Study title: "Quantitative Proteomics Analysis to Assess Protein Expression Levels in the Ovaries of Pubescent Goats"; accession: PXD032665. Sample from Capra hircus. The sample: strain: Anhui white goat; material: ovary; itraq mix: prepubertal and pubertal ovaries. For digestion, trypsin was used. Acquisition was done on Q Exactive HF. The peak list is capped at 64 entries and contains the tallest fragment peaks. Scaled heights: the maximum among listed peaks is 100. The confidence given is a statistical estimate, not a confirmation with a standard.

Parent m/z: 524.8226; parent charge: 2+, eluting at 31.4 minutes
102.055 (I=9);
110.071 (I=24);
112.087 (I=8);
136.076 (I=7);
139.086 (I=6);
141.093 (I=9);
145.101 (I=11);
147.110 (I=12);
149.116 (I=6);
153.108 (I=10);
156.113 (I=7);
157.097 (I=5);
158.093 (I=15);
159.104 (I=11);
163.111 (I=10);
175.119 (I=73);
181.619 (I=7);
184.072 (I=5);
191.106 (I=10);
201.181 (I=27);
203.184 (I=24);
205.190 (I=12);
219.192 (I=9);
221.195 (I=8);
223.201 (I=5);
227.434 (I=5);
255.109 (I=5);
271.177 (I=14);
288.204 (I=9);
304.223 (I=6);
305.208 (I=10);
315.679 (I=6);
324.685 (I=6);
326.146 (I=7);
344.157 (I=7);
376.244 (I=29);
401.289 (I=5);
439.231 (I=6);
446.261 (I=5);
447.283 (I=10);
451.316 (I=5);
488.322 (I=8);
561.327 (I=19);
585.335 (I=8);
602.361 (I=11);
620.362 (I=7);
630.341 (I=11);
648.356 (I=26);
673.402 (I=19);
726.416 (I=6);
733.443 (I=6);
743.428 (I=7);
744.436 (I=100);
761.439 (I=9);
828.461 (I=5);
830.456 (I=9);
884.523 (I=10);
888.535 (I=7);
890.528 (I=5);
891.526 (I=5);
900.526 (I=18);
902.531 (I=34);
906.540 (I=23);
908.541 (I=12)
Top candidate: [+304.2054]-AANSLLR
Match confidence: very high, 99%
Precursor error: -3.5 ppm | Intensity explained: 35% | Backbone bonds with an ion: 6 of 6 | From protein: Guanine nucleotide-binding protein-like 1 (GNL1, A0A452FB45) | Location: 501-507 | Measured neutral mass: 1047.631 Da | Order not shown by the fragments: none
Identified fragments: imm. R-NH3 = 112.09; y(1)-NH3 = 158.09; y(1) = 175.12; y(2)-NH3 = 271.18; y(2) = 288.20; b(1) = 376.24; y(3) = 401.29; b(2) = 447.28; y(4) = 488.32; b(3) = 561.33; y(5)-NH3 = 585.34; y(5) = 602.36; a(4) = 620.36; b(4)-H2O = 630.34; b(4) = 648.36; y(6) = 673.40; b(5)-H2O = 743.43; b(5) = 761.44